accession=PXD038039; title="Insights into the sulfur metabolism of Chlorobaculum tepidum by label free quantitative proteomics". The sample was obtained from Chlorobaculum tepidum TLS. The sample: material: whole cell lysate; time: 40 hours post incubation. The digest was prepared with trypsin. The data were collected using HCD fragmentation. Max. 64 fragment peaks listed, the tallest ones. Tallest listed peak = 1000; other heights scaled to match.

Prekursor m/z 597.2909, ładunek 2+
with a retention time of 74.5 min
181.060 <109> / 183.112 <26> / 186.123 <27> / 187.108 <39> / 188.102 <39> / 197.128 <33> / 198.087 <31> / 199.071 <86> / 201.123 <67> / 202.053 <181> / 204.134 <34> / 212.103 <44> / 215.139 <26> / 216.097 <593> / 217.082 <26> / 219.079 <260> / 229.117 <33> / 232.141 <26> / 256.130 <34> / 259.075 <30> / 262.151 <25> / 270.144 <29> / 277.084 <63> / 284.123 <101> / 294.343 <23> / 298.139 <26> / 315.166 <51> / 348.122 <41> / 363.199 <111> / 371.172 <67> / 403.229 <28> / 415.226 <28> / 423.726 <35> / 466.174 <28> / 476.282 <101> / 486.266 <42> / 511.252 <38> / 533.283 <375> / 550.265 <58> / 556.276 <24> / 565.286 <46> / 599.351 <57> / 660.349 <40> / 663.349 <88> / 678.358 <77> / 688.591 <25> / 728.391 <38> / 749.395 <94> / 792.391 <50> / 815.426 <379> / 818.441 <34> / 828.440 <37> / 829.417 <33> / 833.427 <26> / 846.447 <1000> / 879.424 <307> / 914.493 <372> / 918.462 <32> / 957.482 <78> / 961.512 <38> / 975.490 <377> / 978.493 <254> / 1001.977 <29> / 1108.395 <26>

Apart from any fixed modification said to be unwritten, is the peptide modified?
Yes. To be listed: oxidation on M7.

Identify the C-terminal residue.
Arginine, R.

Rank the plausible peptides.
#1 SQVSEIM[Oxidation]LDR [90%]

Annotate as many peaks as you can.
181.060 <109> n/a / 183.112 <26> n/a / 186.123 <27> n/a / 187.108 <39> n/a / 188.102 <39> a2 / 197.128 <33> n/a / 198.087 <31> b2-H2O / 199.071 <86> b2-NH3 / 201.123 <67> n/a / 202.053 <181> n/a / 204.134 <34> n/a / 212.103 <44> n/a / 215.139 <26> n/a / 216.097 <593> b2 / 217.082 <26> n/a / 219.079 <260> n/a / 229.117 <33> n/a / 232.141 <26> n/a / 256.130 <34> n/a / 259.075 <30> n/a / 262.151 <25> n/a / 270.144 <29> n/a / 277.084 <63> n/a / 284.123 <101> n/a / 294.343 <23> n/a / 298.139 <26> b3-NH3 / 315.166 <51> b3 / 348.122 <41> n/a / 363.199 <111> n/a / 371.172 <67> n/a / 403.229 <28> y3 / 415.226 <28> n/a / 423.726 <35> n/a / 466.174 <28> n/a / 476.282 <101> n/a / 486.266 <42> y4-CH4SO / 511.252 <38> n/a / 533.283 <375> n/a / 550.265 <58> y4 / 556.276 <24> n/a / 565.286 <46> n/a / 599.351 <57> y5-CH4SO / 660.349 <40> n/a / 663.349 <88> y5 / 678.358 <77> n/a / 688.591 <25> n/a / 728.391 <38> y6-CH4SO / 749.395 <94> n/a / 792.391 <50> y6 / 815.426 <379> y7-CH4SO / 818.441 <34> n/a / 828.440 <37> n/a / 829.417 <33> n/a / 833.427 <26> n/a / 846.447 <1000> n/a / 879.424 <307> y7 / 914.493 <372> y8-CH4SO / 918.462 <32> n/a / 957.482 <78> n/a / 961.512 <38> n/a / 975.490 <377> n/a / 978.493 <254> y8 / 1001.977 <29> n/a / 1108.395 <26> n/a

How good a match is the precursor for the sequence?
The m/z calculates to 597.2952, so the error is -7.1 ppm.

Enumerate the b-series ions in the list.
b2 and b3.